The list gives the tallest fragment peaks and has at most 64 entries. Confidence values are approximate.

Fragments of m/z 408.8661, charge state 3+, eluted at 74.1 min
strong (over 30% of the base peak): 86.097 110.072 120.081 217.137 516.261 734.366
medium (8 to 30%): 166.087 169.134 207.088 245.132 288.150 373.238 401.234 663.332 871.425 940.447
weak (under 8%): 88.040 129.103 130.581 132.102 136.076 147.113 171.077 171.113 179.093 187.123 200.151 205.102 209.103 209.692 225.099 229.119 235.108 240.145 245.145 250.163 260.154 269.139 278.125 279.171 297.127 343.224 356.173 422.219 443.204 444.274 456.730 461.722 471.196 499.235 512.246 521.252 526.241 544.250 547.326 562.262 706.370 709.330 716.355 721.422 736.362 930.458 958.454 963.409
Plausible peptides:
1. RMIDFAHSTF, probability 99%
Modifications: none | Error: +0.6 ppm | Backbone bonds with an ion: 8 of 9 | Protein: Inositol hexakisphosphate kinase 1 (IP6K1, Q92551) | Position in protein: 396-405 | Residues whose order the peaks leave open: R1-M2
Annotation:
86.10 → Imm-L/I
88.04 → Imm-D
110.07 → Imm-H
120.08 → Imm-F
166.09 → y1
207.09 → int(HS-H2O)
209.10 → int(AH)
217.14 → int(MI-CO)
225.10 → int(HS)
229.12 → int(ID)
245.13 → int(MI)
260.15 → a2
288.15 → b2
356.17 → int(FAH)
373.24 → a3
401.23 → b3
443.20 → int(FAHS)
471.20 → int(DFAH)
499.24 → b4-NH3
516.26 → b4
521.25 → b9-H2O²⁺
544.25 → y5-H2O
562.26 → y5
663.33 → b5
706.37 → a6
709.33 → y6
716.36 → b6-H2O
734.37 → b6
871.43 → b7
930.46 → a8
940.45 → b8-H2O
958.45 → b8

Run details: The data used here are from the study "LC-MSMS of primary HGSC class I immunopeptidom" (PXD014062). The sample was obtained from Homo sapiens. Proteolytic digestion was not part of the sample preparation. The data come from Q Exactive HF.